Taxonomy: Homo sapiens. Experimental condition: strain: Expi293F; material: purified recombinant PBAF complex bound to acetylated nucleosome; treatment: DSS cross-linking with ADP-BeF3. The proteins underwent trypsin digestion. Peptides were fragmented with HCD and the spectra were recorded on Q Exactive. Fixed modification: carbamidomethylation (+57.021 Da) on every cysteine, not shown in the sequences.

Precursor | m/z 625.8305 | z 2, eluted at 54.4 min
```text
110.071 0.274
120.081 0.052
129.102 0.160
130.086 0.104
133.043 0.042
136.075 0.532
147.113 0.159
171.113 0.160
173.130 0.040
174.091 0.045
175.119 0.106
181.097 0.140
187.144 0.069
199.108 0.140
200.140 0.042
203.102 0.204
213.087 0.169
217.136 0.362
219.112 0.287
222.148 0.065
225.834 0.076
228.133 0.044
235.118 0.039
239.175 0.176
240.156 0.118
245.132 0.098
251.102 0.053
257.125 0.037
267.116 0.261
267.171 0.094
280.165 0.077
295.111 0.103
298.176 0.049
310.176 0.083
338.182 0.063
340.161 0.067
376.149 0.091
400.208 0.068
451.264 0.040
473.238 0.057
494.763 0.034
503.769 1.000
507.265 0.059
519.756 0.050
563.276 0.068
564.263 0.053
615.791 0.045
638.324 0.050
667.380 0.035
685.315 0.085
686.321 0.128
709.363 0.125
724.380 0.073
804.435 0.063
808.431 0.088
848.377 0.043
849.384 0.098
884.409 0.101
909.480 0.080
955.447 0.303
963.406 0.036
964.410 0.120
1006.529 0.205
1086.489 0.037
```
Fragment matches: 203.102 (y2 +PS), 340.161 (y3 +H), 638.324 (y6 +ANI), 709.363 (y7 +A), 808.431 (y8 +V), 909.480 (y9 +T), 1006.529 (y10 +P), 503.769 (y10^2+), 245.132 (b2 +MI), 494.763 (y10-18^2+), 217.136 (a2), 257.125 (internal AAN), 280.165 (internal PTV-18), 298.176 (internal PTV), 110.071 (imm(H))
Possible peptides:
* MIPTVAANIHPS - confident, 99%
Formula: C55H91N15O16S
Explained intensity: 35%
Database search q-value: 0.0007
Protein match: SWI/SNF complex subunit SMARCC1 (SMARCC1, Q92922)
Protein positions: 1033-1044
Species: Homo sapiens
Precursor neutral mass: 1249.646 Da
Peptide ends: one end was not made by the enzyme
Residues whose order the peaks leave open: M1-I2, A7-I9, P11-S12